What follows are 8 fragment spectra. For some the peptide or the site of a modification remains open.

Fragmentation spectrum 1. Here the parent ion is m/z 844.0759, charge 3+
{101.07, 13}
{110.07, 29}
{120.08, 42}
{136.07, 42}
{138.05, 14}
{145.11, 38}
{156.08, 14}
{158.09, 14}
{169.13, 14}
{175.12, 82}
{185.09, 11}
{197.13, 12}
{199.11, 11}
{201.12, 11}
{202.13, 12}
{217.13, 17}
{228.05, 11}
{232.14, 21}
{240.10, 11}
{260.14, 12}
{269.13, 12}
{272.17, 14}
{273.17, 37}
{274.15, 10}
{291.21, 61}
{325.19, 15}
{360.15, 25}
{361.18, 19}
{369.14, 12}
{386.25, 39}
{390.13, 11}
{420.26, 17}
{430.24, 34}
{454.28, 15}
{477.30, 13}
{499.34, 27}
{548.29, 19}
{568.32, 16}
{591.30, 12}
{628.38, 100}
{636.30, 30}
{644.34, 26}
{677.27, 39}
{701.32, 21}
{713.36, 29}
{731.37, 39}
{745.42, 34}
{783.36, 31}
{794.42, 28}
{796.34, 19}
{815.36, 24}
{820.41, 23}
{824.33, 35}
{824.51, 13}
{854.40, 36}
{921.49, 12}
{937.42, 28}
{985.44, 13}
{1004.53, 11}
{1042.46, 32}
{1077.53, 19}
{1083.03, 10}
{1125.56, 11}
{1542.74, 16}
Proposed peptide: [+144.1021]-QLIEPVQYDEQGMAFSTSEGR with an M+1 precursor
Probability: 98%
Ion assignments: 101.07 [imm(Q)]; 120.08 [imm(F)]; 136.07 [imm(Y)]; 145.11 [whole tag]; 158.09 [y1-NH3+]; 175.12 [y1+]; 232.14 [y2+]; 273.17 [b1+]; 325.19 [internal PVQ]; 361.18 [y3+]; 386.25 [b2+]; 499.34 [b3+]; 628.38 [b4+]; 636.30 [y6+]; 783.36 [y7+]; 824.51 [b6+]; 854.40 [y8+]; 985.44 [y9+]; 1042.46 [y10+]

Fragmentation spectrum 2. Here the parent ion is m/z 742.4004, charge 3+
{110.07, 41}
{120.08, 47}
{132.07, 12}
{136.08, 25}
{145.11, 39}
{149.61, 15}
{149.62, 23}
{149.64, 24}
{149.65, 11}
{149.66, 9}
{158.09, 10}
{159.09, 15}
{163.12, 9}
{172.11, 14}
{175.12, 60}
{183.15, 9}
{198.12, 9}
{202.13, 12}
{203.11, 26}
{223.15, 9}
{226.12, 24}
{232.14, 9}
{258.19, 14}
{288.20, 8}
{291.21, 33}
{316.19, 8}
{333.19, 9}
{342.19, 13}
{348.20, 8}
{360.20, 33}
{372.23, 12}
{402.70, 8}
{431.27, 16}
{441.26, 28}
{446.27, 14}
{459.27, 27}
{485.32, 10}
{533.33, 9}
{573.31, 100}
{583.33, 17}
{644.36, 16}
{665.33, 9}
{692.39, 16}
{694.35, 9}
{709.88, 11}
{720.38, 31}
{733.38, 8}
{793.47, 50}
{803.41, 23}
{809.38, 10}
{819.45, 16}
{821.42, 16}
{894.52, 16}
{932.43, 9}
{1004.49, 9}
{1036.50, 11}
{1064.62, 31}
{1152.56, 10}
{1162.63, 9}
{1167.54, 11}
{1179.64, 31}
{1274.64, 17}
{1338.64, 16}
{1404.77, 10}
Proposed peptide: [+144.1021]-GASVNFTPQN[+0.9840]GITPLHIASR
Probability: 90%
Ion assignments: 110.07 [imm(H)]; 120.08 [imm(F)]; 145.11 [whole tag]; 158.09 [y1-NH3+]; 175.12 [y1+]; 198.12 [internal PQ-CO]; 202.13 [b1+]; 226.12 [internal PQ]; 333.19 [y3+]; 342.19 [b3-H2O+]; 348.20 [internal PLH]; 360.20 [b3+]; 431.27 [a4+]; 441.26 [b4-H2O+]; 446.27 [y4+]; 459.27 [b4+]; 573.31 [b5+]; 583.33 [y5+]; 692.39 [a6+]; 720.38 [b6+]; 793.47 [y7+]; 803.41 [b7-H2O+]; 821.42 [b7+]; 894.52 [y8+]; 1064.62 [y10+]; 1162.63 [y11-NH3+]; 1179.64 [y11+]; 1404.77 [y13+]

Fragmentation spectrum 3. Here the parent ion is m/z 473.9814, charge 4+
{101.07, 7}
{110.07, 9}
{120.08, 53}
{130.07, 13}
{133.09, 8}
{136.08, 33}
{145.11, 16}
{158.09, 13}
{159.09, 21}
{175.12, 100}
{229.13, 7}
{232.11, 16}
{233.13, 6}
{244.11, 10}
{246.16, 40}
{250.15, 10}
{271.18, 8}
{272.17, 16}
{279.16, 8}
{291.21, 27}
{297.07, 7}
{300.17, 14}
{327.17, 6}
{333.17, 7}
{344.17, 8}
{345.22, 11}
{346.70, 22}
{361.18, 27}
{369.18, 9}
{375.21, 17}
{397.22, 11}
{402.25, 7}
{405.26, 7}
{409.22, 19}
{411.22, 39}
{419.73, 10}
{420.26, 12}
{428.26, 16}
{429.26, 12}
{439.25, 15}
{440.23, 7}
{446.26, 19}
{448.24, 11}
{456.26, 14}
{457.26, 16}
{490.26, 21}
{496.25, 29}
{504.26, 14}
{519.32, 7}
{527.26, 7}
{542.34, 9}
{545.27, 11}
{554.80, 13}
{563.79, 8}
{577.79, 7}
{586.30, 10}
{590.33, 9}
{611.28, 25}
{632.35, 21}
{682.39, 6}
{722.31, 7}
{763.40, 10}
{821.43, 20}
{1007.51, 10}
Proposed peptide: [+144.1021]-YLRDEWFQN[+0.9840]SYAR
Probability: 90%
Ion assignments: 101.07 [imm(Q)]; 120.08 [imm(F)]; 136.08 [imm(Y)]; 145.11 [whole tag]; 158.09 [y1-NH3+]; 159.09 [imm(W)]; 175.12 [y1+]; 229.13 [y2-NH3+]; 246.16 [y2+]; 346.70 [b4++]; 409.22 [y3+]; 411.22 [b5++]; 496.25 [y4+]; 504.26 [b6++]; 577.79 [b7++]; 611.28 [y5+]; 722.31 [y6-NH3+]; 821.43 [b5+]; 1007.51 [b6+]

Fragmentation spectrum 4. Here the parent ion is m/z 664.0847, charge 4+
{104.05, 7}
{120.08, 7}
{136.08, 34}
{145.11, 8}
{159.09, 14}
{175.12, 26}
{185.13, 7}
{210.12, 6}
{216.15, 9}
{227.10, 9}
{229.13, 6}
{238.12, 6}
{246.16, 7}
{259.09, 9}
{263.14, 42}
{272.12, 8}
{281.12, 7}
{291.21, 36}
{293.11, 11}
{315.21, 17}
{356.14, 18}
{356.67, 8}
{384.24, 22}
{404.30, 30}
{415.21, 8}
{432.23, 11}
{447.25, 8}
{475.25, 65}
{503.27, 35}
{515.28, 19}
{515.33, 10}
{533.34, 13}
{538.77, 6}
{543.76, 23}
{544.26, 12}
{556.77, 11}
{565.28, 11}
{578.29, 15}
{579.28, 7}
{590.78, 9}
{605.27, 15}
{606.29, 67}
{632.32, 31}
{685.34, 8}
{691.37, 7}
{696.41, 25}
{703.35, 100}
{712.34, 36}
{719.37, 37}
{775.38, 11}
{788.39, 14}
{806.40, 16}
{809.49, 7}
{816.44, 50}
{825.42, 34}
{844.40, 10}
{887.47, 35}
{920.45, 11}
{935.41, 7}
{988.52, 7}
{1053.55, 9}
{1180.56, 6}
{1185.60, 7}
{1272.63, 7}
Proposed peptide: [+144.1021]-IHDSDIPEEYEEELLYEIK[+144.1021] with an M+1 precursor
Probability: 90%
Ion assignments: 136.08 [imm(Y)]; 145.11 [whole tag]; 291.21 [y1+]; 356.14 [internal PEE]; 356.67 [b5++]; 404.30 [y2+]; 515.33 [y3-H2O+]; 533.34 [y3+]; 590.78 [b9++]; 696.41 [y4+]; 712.34 [b5+]; 809.49 [y5+]; 825.42 [b6+]; 1180.56 [b9+]

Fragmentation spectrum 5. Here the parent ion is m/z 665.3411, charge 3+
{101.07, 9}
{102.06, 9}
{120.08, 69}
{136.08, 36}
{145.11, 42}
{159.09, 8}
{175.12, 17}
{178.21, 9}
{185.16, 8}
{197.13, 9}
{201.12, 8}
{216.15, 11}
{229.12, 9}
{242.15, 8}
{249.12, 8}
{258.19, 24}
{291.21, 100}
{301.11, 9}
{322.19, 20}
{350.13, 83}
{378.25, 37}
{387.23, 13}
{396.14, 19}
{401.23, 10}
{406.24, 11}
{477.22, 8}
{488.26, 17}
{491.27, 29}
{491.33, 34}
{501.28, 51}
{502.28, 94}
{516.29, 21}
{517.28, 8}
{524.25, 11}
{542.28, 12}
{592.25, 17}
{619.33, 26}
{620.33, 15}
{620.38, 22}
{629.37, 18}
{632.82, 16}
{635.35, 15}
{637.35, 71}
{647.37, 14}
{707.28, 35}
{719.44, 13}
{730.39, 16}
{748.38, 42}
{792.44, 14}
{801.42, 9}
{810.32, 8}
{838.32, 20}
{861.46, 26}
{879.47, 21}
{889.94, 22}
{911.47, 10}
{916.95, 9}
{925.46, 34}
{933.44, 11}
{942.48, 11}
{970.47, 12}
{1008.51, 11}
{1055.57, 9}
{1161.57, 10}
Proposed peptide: [+144.1021]-AANSLEAFIFETQDK[+144.1021] and a sodium ion in place of a proton (+21.982 Da), position not fixed by the fragments
Probability: 90%
Ion assignments: 101.07 [imm(Q)]; 102.06 [imm(E)]; 120.08 [imm(F)]; 145.11 [whole tag]; 216.15 [b1+]; 291.21 [y1+]; 401.23 [b3+]; 406.24 [y2+]; 488.26 [b4+]; 516.29 [y3-H2O+]; 632.82 [y9++]; 635.35 [y4+]; 730.39 [b6+]; 801.42 [b7+]; 889.94 [y14++]; 933.44 [y6+]

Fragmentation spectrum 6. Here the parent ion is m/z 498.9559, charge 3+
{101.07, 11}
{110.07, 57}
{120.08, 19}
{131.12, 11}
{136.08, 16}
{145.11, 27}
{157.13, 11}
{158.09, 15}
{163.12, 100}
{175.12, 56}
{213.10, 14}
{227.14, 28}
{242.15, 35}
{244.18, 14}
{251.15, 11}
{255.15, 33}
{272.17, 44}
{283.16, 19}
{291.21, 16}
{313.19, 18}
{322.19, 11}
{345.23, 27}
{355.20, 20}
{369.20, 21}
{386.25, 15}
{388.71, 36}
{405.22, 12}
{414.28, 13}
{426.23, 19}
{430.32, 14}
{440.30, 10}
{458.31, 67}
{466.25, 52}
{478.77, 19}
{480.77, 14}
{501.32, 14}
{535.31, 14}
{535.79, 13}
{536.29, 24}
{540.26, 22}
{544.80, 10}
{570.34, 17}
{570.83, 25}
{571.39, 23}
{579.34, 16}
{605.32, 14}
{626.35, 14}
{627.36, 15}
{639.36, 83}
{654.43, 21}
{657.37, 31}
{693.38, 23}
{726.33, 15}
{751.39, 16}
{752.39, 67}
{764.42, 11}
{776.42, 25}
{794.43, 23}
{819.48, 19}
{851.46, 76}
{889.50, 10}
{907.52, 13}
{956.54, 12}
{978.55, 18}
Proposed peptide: [+144.1021]-VTLITENLGHPR with an M+1 precursor
Probability: 99%
Ion assignments: 110.07 [imm(H)]; 145.11 [whole tag]; 158.09 [y1-NH3+]; 175.12 [y1+]; 244.18 [b1+]; 255.15 [y2-NH3+]; 272.17 [y2+]; 345.23 [b2+]; 405.22 [internal LGHP]; 430.32 [a3+]; 440.30 [b3-H2O+]; 458.31 [b3+]; 466.25 [y4+]; 571.39 [b4+]; 579.34 [y5+]; 654.43 [b5-H2O+]; 693.38 [y6+]

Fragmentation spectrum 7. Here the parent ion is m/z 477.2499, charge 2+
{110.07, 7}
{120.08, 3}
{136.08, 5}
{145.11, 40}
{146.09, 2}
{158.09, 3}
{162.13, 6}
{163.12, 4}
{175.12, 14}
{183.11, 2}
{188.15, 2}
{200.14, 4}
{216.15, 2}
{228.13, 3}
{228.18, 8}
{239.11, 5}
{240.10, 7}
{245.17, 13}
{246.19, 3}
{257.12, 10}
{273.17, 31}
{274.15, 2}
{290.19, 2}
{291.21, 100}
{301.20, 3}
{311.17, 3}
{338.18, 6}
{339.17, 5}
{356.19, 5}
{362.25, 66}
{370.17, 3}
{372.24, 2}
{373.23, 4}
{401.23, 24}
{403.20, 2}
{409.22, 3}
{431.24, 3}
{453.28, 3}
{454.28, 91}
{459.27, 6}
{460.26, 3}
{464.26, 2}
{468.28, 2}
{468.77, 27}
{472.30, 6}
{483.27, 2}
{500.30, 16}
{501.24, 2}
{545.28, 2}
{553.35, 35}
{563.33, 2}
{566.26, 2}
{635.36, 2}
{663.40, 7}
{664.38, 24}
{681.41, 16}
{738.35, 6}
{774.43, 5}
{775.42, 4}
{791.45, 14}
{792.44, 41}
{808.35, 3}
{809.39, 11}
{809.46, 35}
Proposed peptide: unidentified

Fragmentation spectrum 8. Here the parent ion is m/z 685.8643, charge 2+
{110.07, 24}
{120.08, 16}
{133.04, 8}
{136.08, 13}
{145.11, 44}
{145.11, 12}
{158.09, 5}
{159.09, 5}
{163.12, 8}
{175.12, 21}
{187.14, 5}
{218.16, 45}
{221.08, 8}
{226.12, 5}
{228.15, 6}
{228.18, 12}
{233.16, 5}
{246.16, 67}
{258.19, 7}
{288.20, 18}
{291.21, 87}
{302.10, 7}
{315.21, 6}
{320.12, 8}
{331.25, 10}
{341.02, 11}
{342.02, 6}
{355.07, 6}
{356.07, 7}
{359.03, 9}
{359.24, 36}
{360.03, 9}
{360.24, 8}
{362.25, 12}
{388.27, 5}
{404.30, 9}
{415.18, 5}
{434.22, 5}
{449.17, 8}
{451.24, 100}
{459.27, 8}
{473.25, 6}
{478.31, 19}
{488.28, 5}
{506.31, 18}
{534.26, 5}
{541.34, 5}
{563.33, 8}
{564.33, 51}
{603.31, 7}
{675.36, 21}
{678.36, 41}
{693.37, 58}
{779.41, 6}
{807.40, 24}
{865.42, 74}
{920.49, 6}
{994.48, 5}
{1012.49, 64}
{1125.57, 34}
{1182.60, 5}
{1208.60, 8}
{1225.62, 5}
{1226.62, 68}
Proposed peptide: [+144.1021]-TLFGDELC[+57.0215]K[+144.1021]
Probability: 99%
Ion assignments: 120.08 [imm(F)]; 133.04 [imm(C(cam))]; 145.11 [whole tag]; 218.16 [a1+]; 246.16 [b1+]; 291.21 [y1+]; 302.10 [internal GDE]; 320.12 [internal FGD]; 331.25 [a2+]; 359.24 [b2+]; 415.18 [internal GDEL]; 434.22 [y2-NH3+]; 449.17 [internal FGDE]; 451.24 [y2+]; 478.31 [a3+]; 506.31 [b3+]; 563.33 [b4+]; 564.33 [y3+]; 675.36 [y4-H2O+]; 678.36 [b5+]; 693.37 [y4+]; 779.41 [a6+]; 807.40 [b6+]; 865.42 [y6+]; 920.49 [b7+]; 994.48 [y7-H2O+]; 1012.49 [y7+]; 1125.57 [y8+]

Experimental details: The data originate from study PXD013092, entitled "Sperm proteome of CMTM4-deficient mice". organism=Mus musculus. The peptides come from proteins digested with trypsin. Acquisition instrument: Q Exactive.